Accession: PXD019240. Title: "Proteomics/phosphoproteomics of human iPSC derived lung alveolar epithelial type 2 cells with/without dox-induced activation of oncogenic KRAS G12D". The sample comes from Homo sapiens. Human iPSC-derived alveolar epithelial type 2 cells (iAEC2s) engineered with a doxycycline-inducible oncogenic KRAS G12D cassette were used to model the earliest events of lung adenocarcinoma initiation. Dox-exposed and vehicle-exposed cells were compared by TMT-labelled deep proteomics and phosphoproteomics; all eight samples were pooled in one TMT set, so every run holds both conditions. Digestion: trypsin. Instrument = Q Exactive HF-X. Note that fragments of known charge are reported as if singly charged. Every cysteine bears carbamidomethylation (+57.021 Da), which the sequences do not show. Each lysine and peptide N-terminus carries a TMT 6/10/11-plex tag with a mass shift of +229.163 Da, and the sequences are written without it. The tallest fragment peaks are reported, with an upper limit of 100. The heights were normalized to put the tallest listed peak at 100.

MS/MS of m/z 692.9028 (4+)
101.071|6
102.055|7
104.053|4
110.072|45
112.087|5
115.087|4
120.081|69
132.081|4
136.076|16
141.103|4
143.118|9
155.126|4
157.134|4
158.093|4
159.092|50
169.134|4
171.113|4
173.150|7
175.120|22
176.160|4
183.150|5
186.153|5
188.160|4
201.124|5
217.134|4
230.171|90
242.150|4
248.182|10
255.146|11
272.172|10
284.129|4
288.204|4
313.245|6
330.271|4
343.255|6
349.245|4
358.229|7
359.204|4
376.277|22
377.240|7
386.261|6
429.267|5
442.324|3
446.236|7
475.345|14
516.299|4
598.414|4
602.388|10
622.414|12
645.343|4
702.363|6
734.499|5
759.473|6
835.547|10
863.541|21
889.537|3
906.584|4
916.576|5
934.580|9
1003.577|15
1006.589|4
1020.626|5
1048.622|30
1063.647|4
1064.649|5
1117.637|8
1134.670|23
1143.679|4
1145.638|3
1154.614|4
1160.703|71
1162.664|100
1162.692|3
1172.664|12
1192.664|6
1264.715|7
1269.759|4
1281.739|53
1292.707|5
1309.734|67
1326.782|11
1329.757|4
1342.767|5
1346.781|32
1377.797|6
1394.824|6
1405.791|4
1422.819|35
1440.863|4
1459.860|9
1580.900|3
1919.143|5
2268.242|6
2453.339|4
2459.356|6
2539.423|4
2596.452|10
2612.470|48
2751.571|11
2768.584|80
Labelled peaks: {"y1": 175.12, "y2": 272.17, "y3": 359.20, "y4": 446.24, "y6": 916.58, "y7": 1063.65, "y8": 1160.70, "y9": 1346.78, "y10": 1459.86, "b1": 377.24, "b2": 734.50, "b3": 863.54, "b4": 934.58, "b5": 1048.62, "b6": 1162.66, "b7": 1309.73, "b8": 1422.82, "y1-NH3": 158.09, "y2-NH3": 255.15, "y8-NH3": 1143.68, "y9-NH3": 1329.76, "b5-NH3²⁺": 516.30, "b6-NH3": 1145.64, "b7-NH3": 1292.71, "b8-NH3": 1405.79, "a1": 349.25, "a3": 835.55, "a4": 906.58, "a5": 1020.63, "a6": 1134.67, "a7": 1281.74, "a8": 1394.82, "precursor": 2768.58, "internal LS": 201.12, "internal PFK": 602.39, "internal PFKLSS": 889.54, "E immonium": 102.06, "R-NH3 immonium": 112.09, "F immonium": 120.08, "W immonium": 159.09, "whole tag": 230.17, "y7 13C": 1064.65}
Best hit: FKEANNFLWPFKLSSPR (0.99)
Calculated monoisotopic mass: 2767.5782 Da
Error: +1.4 ppm
Backbone bonds with an ion: 15 of 16
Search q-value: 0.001
Protein: Large ribosomal subunit protein uL30 (RPL7, P18124)
Organism: Homo sapiens